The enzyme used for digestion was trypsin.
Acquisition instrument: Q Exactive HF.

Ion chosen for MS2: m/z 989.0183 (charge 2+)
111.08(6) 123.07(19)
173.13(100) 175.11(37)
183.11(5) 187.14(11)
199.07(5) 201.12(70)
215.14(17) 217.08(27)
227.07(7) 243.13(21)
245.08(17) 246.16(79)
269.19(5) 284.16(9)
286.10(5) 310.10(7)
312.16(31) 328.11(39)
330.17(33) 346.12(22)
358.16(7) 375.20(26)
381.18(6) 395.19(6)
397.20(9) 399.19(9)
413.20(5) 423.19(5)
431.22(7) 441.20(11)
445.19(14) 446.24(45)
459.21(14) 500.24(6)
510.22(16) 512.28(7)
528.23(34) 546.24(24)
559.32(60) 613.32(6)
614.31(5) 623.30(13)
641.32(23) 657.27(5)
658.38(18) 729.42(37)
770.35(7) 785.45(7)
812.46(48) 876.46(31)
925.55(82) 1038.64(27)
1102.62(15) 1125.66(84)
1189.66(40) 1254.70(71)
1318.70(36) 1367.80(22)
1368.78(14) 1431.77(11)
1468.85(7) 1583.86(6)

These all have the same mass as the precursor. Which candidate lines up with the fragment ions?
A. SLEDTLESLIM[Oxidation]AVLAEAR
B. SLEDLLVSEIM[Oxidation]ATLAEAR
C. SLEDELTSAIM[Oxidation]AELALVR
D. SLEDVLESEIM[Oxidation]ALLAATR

SLEDTLESLIM[Oxidation]AVLAEAR, choice A.

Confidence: 99%
Annotated peaks:
246.16	y2
375.20	y3
446.24	y4
559.32	y5
658.38	y6
729.42	y7
876.46	y8
1102.62	y10
1189.66	y11
1318.70	y12
201.12	b2
330.17	b3
445.19	b4
546.24	b5
812.46	y8-CH4SO
925.55	y9-CH4SO
1038.64	y10-CH4SO
1125.66	y11-CH4SO
1254.70	y12-CH4SO
1367.80	y13-CH4SO
1583.86	y15-CH4SO
183.11	b2-H2O
312.16	b3-H2O
528.23	b5-H2O
641.32	b6-H2O
770.35	b7-H2O
173.13	a2
187.14	int(TL-CO)
199.07	int(DT-H2O)
215.14	int(TL)
217.08	int(DT)
227.07	int(ED-H2O)
243.13	int(LE)
245.08	int(ED)
328.11	int(EDT-H2O)
346.12	int(EDT)
358.16	int(LED)
459.21	int(LEDT)